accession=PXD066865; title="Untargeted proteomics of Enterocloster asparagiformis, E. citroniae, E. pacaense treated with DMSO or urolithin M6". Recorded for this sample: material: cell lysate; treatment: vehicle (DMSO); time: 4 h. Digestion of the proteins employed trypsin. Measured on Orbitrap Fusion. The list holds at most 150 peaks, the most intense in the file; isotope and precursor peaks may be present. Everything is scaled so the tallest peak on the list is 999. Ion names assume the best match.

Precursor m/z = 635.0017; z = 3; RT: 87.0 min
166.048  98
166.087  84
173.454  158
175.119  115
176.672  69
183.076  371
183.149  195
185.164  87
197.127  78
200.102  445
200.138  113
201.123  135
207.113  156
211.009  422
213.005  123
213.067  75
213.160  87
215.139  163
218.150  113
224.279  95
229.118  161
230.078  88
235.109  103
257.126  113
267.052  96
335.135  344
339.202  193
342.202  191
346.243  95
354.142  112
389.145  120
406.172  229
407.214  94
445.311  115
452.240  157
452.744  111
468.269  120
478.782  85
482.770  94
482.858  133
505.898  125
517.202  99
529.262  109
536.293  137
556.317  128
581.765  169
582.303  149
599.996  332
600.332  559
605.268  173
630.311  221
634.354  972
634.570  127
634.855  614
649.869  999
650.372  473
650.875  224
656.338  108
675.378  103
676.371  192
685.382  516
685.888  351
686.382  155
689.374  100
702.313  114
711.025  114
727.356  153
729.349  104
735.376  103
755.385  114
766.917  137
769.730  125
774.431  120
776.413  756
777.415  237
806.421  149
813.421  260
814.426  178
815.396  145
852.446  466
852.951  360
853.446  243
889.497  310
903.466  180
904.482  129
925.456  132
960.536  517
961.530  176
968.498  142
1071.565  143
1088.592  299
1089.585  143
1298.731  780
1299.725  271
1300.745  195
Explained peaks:
218.15 y2
346.24 y3
445.31 y4
689.37 y6
776.41 y7
889.50 y8
960.54 y9
1088.59 y10
1298.73 y12
649.87 y12 2+
685.38 y13 2+
766.92 y14 2+
852.45 y16 2+
200.10 b2
257.13 b3
605.27 b6
702.31 b7
815.40 b8
200.14 y2-H2O
201.12 y2-NH3
1071.57 y10-NH3
536.29 y10-NH3 2+
676.37 y13-H2O 2+
183.08 b2-NH3
354.14 b4-NH3
517.20 b5-NH3
925.46 b9-H2O
207.11 YA-CO internal
235.11 YA internal
335.14 GNY internal
339.20 PIQ internal
406.17 GNYA internal
650.37 y12 2+ isotope
650.88 y12 2+ 2nd isotope
685.89 y13 2+ isotope
777.42 y7 isotope
852.95 y16 2+ isotope
853.45 y16 2+ 2nd isotope
1299.73 y12 isotope
Top candidate: AQGNYAPIQAISEDVKAK
Confidence: 99%
Alternative assignments: none in contention
Elemental formula: C83H135N23O28 | Calculated monoisotopic mass: 1901.9847 Da | Mass error: -0.7 ppm | Intensity explained: 53% | Backbone bonds with an ion: 14 of 17 | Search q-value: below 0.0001 | Protein's organism: Enterocloster citroniae | Precursor neutral mass: 1901.983 Da